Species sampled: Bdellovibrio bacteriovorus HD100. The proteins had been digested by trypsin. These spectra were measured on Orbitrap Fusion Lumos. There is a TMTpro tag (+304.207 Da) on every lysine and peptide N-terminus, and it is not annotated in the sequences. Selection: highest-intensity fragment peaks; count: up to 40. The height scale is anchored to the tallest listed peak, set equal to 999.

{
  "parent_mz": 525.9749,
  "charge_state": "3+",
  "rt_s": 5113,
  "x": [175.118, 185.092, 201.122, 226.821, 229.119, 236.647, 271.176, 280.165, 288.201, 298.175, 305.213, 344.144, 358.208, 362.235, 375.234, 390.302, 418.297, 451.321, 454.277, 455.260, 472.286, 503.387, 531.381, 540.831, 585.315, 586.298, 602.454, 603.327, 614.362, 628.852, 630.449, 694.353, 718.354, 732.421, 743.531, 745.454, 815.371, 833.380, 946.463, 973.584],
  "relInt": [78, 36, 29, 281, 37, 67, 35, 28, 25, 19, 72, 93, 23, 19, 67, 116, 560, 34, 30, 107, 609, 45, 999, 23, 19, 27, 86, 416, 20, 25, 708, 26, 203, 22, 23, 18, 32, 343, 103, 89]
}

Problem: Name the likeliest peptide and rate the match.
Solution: ILVIDDMPSIR, 99%

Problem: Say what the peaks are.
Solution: y1 = 175.118 | PS internal = 185.092 | SI internal = 201.122 | ID internal = 229.119 | y4^2+ = 236.647 | y2-NH3 = 271.176 | PSI-H2O internal = 280.165 | y2 = 288.201 | PSI internal = 298.175 | cleaved tag = 305.213 | IDD internal = 344.144 | y3-NH3 = 358.208 | y3 = 375.234 | a1 = 390.302 | b1 = 418.297 | y4-H2O = 454.277 | y4-NH3 = 455.260 | y4 = 472.286 | a2 = 503.387 | b2 = 531.381 | y5-H2O = 585.315 | y5-NH3 = 586.298 | a3 = 602.454 | y5 = 603.327 | b3 = 630.449 | y6 = 718.354 | b4 = 743.531 | y7-H2O = 815.371 | y7 = 833.380 | y8 = 946.463 | b6 = 973.584

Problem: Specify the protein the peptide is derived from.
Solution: Response regulatory domain-containing protein (AZI86_15495, A0A150WHU6), residues 8 to 18 (other genes whose proteins hold it: 3).

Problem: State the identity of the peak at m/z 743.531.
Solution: m/z 743.531 is labelled b4, which refers to the first 4 residues (ILVI), charge 1+.

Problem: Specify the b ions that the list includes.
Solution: b1, b2, b3, b4 and b6.